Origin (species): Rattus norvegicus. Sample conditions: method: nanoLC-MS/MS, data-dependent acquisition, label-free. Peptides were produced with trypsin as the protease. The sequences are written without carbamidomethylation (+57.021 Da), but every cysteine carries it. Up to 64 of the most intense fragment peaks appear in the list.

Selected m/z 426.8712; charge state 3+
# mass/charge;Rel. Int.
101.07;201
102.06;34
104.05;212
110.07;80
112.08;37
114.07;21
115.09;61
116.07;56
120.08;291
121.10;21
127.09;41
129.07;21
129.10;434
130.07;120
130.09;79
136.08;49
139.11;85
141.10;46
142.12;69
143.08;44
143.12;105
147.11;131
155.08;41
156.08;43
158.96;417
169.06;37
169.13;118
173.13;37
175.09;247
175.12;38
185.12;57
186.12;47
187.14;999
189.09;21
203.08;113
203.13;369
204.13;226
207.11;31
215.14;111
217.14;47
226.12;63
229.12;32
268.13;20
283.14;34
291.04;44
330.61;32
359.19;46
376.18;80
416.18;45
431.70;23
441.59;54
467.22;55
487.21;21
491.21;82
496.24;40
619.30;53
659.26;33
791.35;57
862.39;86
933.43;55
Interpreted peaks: 147.11 is y1 +K, 204.13 is y2 +G, 376.18 is y4 +GD, 491.21 is y5 +D, 619.30 is y6 +K, 791.35 is y8 +GD, 862.39 is y9 +A, 431.70 is y9^2, 933.43 is y10 +A, 467.22 is y10^2, 215.14 is b2 +TL, 129.10 is y1-H2O, 130.09 is y1-NH3, 186.12 is y2-H2O, 187.14 is a2, 416.18 is int(GDKD), 104.05 is imm M
Candidate peptides:
1. TLMAAGDKDGDGK	99%
PTMs: none | Molecular formula: C51H87N15O21S | Theoretical neutral mass: 1277.5922 Da | Precursor mass error: -0.3 ppm | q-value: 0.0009 | Protein's organism: Rattus norvegicus | Residues the ladder does not order: T1-L2, G6-D7, G10-D11